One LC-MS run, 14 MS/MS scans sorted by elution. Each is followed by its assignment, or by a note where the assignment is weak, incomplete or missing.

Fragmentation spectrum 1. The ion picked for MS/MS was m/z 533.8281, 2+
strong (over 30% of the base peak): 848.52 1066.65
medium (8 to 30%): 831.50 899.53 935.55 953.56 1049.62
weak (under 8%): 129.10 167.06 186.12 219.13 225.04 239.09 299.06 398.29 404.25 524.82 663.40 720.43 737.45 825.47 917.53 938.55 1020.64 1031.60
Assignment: KLRHQGKSL
Confidence: 0.99
Error: +0.9 ppm
Explained intensity: 76%
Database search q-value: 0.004
Interpreted peaks: y2 219.13; b3 398.29; y4 404.25; parent-H2O²⁺ 524.82; b5 663.40; b6 720.43; y7 825.47; b7-NH3 831.50; b7 848.52; b8 935.55; y8 938.55; parent 1066.65

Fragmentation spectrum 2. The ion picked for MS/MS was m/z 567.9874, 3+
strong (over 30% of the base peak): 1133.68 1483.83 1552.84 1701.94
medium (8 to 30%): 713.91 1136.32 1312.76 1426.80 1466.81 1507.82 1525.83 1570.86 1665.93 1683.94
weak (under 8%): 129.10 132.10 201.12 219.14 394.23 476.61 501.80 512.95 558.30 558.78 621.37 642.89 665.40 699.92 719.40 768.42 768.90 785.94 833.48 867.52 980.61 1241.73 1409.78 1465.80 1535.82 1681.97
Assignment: RPRRYLLTGQANGSL
Confidence: 0.90
Error: -1.8 ppm
Explained intensity: 41%
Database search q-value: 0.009
Interpreted peaks: y1 132.10; y2-H2O 201.12; y2 219.14; b10²⁺ 621.37; b12²⁺ 713.91; b14²⁺ 785.94; b10 1241.73; b11 1312.76; b12-NH3 1409.78; b12 1426.80; b13-H2O 1465.80; b13-NH3 1466.81; b13 1483.83; b14-H2O 1552.84; b14 1570.86

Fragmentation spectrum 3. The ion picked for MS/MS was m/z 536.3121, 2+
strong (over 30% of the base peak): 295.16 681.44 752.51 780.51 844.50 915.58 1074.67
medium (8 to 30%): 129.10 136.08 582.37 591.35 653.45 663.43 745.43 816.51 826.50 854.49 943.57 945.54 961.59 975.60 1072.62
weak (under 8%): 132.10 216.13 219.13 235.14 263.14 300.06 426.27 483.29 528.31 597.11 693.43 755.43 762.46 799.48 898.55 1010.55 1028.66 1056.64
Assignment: no confident match

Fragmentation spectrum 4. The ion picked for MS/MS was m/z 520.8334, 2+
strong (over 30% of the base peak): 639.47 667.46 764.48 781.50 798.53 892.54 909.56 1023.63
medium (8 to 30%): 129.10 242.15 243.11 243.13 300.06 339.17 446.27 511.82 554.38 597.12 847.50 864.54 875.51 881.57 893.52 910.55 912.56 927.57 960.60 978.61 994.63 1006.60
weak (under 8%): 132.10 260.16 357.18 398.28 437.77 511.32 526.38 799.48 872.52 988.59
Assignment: KIRGVINQL
Confidence: 0.99
Error: +2.0 ppm
Explained intensity: 56%
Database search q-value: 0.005
Interpreted peaks: y1 132.10; y2-H2O 242.15; int NQ 243.11; y2-NH3 243.13; y2 260.16; y3-NH3 357.18; b3 398.28; parent-H2O²⁺ 511.82; a5 526.38; b5 554.38; a6 639.47; b6 667.46; b7-NH3 764.48; b7 781.50; y7 799.48; a8 881.57; b8-NH3 892.54; b8 909.56; y8 912.56

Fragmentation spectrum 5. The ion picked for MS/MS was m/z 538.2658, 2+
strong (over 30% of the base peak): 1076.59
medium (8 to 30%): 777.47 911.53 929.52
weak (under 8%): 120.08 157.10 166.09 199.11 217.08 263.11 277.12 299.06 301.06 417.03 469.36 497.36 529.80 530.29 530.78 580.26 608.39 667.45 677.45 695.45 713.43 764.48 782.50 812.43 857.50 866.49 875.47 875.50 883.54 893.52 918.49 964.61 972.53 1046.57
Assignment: no peptide assigned

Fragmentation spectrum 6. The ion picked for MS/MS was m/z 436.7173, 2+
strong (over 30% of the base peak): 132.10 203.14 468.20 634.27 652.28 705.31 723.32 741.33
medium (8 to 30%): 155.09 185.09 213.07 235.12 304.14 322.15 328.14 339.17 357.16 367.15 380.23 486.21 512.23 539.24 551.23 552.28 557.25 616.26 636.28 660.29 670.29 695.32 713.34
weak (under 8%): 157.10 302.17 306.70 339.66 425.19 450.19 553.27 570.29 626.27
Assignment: HPSGYGAAL
Confidence: 0.75
Interpreted peaks: y1 132.10; int PS-CO 157.10; int PS 185.09; y2 203.14; b2 235.12; b3-H2O 304.14; b3 322.15; b7-H2O 652.28; b7 670.29; a8 713.34; b8-H2O 723.32; b8 741.33

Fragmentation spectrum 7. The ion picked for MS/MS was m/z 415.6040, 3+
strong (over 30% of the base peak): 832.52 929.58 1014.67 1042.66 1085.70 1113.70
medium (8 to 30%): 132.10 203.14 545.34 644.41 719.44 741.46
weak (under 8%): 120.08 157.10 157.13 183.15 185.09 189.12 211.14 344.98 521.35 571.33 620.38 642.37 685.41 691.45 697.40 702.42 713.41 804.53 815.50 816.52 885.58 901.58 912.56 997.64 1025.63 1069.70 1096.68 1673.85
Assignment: RIRGHVLPLAL
Confidence: 0.95
Error: +2.0 ppm
Explained intensity: 86%
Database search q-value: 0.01
Interpreted peaks: y1 132.10; int LP-CO 183.15; y2 203.14; int LP 211.14; b5 620.38; a6 691.45; b6-NH3 702.42; b6 719.44; a7 804.53; b7-NH3 815.50; b7 832.52; a8 901.58; b8-NH3 912.56; b8 929.58; a9 1014.67; b9-NH3 1025.63; b9 1042.66; a10 1085.70; b10-NH3 1096.68; b10 1113.70

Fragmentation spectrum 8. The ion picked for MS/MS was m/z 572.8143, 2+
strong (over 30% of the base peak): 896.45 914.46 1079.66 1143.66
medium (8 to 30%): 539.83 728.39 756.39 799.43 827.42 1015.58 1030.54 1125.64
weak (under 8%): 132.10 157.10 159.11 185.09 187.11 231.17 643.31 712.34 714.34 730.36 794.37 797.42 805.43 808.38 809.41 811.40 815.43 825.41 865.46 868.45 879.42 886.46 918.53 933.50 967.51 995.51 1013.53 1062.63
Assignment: SPSKENIASVL
Confidence: 0.99
Error: +0.4 ppm
Explained intensity: 34%
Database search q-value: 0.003
Interpreted peaks: y1 132.10; a2 157.10; b2 185.09; y2 231.17; b6 643.31; y7-NH3 728.39; b7 756.39; a8 799.43; b8-H2O 809.41; b8 827.42; a9 886.46; b9-H2O 896.45; b9 914.46; b10-H2O 995.51; b10 1013.53

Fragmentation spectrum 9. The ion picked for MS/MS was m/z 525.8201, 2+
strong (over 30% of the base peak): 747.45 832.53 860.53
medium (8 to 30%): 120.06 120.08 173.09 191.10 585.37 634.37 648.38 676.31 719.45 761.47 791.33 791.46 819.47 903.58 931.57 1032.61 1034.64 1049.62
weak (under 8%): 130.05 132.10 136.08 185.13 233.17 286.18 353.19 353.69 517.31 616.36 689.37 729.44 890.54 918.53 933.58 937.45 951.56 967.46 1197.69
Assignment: VPRPPSLLAT
Confidence: 0.98
Error: +2.2 ppm
Explained intensity: 53%
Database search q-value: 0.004
Interpreted peaks: y2-H2O 173.09; int LA 185.13; y2 191.10; y3-H2O 286.18; b6-H2O 616.36; b6 634.37; int PRPPSL 648.38; a7 719.45; b7-H2O 729.44; b7 747.45; b8 860.53; a9 903.58; b9 931.57; y9 951.56

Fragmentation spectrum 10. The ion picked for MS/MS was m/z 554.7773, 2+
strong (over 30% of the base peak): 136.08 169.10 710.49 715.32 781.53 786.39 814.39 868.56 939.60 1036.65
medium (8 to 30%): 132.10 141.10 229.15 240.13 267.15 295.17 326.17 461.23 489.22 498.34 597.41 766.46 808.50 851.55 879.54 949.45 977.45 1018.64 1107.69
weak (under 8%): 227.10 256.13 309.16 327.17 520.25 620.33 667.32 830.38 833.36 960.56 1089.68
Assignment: FFGHPEVYI
Confidence: 0.80
Interpreted peaks: y1 132.10; Y immonium 136.08; a2 267.15; y2 295.17; int PEV 326.17; a4 461.23; b4 489.22; y5 620.33; b6 715.32; a7 786.39; b7 814.39; b8 977.45
Likely co-fragmented peptide: APASALVRIPL [z=2] - b2 169.10; y2 229.15; b3 240.13; b4 327.17; y4 498.34; y5 597.41; y6 710.49; b8 766.46; y7 781.53; y8 868.56; b9 879.54; y9 939.60; y10 1036.65

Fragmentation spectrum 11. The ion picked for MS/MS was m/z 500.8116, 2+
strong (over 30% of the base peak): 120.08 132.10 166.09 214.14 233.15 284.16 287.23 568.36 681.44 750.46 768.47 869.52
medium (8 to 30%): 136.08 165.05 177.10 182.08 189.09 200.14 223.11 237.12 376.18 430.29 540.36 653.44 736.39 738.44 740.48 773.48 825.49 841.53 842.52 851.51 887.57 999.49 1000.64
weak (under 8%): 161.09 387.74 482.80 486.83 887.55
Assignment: NIRALLSTL
Confidence: 0.95
Error: +1.0 ppm
Explained intensity: 44%
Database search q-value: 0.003
Interpreted peaks: y1 132.10; a2 200.14; y2 233.15; a5 540.36; b5 568.36; a6 653.44; b6 681.44; a7 740.48; b7-H2O 750.46; b7 768.47; y7 773.48; b8-H2O 851.51; b8 869.52

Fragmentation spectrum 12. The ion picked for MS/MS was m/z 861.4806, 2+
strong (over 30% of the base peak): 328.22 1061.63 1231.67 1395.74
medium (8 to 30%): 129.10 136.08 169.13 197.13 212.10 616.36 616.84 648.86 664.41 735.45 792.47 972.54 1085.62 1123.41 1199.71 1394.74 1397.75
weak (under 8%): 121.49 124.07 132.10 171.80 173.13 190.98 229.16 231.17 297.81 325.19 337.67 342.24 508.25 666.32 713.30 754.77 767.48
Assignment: VPRTPLAGPNIDYPVL
Confidence: 0.99
Error: -2.6 ppm
Explained intensity: 47%
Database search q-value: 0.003
Interpreted peaks: y1 132.10; Y immonium 136.08; a2 169.13; b2 197.13; int PN 212.10; y2 231.17; int PNI 325.19; y3 328.22; b6 664.41; b7 735.45; b8 792.47; b12 1231.67; b13 1394.74

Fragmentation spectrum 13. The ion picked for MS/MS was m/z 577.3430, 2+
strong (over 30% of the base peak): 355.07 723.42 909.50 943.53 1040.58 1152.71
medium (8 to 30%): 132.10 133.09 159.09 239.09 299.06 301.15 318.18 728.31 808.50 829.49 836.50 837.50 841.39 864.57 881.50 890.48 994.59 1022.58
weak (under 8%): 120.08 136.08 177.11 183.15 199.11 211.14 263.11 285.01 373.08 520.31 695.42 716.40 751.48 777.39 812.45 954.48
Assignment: LPNLRELWL
Confidence: 0.99
Error: +5.1 ppm
Explained intensity: 51%
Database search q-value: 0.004
Interpreted peaks: y1 132.10; W immonium 159.09; a2 183.15; b2 211.14; y2 318.18; a6 695.42; y5 716.40; b6 723.42; a7 808.50; y6 829.49; b7 836.50; y7 943.53; a8 994.59; b8 1022.58; y8 1040.58

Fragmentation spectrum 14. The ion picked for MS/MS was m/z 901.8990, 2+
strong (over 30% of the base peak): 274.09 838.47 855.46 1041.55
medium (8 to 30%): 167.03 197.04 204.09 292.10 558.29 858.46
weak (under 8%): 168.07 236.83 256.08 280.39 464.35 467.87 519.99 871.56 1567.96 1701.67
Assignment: unidentified

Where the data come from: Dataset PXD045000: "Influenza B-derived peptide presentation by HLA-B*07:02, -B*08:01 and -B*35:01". The sample originates from Homo sapiens. Conditions of this sample: strain: C1R.B*07:02; material: B-lymphoblastoid cells; genotype: transfected with HLA-B*07:02; treatment: uninfected; extract: HLA class I peptides immunopurified with W6/32 antibody; fraction: pool 7. Digestion protocol: none (no protease). Spectra were acquired on Q Exactive.